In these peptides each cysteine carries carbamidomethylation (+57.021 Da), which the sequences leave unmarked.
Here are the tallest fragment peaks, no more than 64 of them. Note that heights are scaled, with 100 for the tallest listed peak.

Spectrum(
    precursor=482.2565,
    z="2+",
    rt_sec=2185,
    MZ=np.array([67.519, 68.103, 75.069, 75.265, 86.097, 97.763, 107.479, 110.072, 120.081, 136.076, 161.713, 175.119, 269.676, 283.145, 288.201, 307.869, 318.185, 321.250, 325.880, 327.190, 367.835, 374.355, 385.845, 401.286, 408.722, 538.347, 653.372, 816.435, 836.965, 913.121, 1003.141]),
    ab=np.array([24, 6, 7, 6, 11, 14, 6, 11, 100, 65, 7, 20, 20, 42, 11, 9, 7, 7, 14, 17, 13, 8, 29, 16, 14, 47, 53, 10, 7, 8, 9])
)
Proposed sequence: FYDHLLR
Confidence in the match: very high
Mods: none | Formula: C46H66N12O11 | Monoisotopic mass: 962.4974 Da | Precursor error: +1.1 ppm | Matched intensity: 72% | Bonds covered: 6 of 6 | Measured neutral mass: 962.498 Da | Order not fixed by the main ion series: none
Peak labels: {"86.097": "imm(L/I)", "110.072": "imm(H)", "120.081": "imm(F)", "136.076": "imm(Y)", "175.119": "y1+", "269.676": "y4++", "283.145": "a2+", "288.201": "y2+", "318.185": "y5-H2O++", "327.190": "y5++", "401.286": "y3+", "408.722": "y6++", "538.347": "y4+", "653.372": "y5+", "816.435": "y6+"}

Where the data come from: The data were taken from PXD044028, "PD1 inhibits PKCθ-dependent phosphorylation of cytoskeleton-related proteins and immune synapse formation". The sample was sourced from Homo sapiens. Recorded for this sample: material: primary CD4 T cells; extract: anti-PKCθ immunoprecipitation. Cleavage enzyme: trypsin.